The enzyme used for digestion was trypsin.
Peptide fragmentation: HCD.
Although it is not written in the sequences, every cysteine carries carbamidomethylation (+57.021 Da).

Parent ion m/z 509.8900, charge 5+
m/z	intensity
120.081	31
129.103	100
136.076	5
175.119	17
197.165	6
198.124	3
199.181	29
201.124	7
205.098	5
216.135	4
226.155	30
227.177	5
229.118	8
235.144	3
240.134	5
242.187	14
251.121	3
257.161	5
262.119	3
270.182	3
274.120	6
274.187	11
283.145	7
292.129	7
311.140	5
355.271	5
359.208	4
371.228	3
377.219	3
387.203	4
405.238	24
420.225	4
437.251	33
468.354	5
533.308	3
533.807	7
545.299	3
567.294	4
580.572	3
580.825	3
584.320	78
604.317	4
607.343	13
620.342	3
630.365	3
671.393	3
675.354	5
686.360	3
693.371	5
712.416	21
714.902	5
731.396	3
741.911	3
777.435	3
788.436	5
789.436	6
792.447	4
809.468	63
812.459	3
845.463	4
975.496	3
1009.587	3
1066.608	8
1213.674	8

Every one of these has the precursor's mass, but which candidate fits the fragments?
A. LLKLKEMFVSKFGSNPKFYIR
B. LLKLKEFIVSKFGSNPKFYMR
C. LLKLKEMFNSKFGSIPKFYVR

C, which is LLKLKEMFNSKFGSIPKFYVR.

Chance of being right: 90%
Ions assigned:
120.081  imm(F)
136.076  imm(Y)
175.119  y1
198.124  int SK-H2O
199.181  a2
201.124  int SI
205.098  int FG
216.135  int SK
226.155  int PK
227.177  b2
242.187  int LK
257.161  y2-NH3
262.119  int FN
274.120  int FGS-H2O
274.187  y2
283.145  int FY-CO
292.129  int FGS
311.140  int FY
355.271  b3
371.228  int LKE
405.238  y6++
420.225  y3-NH3
437.251  y3
468.354  b4
533.807  y9++
567.294  y4-NH3
584.320  y4
607.343  y10++
671.393  y11++
693.371  y17+++
712.416  y5
714.902  y12++
792.447  y6-NH3
809.468  y6
812.459  b14++
845.463  y14++
975.496  y16++
1009.587  y8
1066.608  y9
1213.674  y10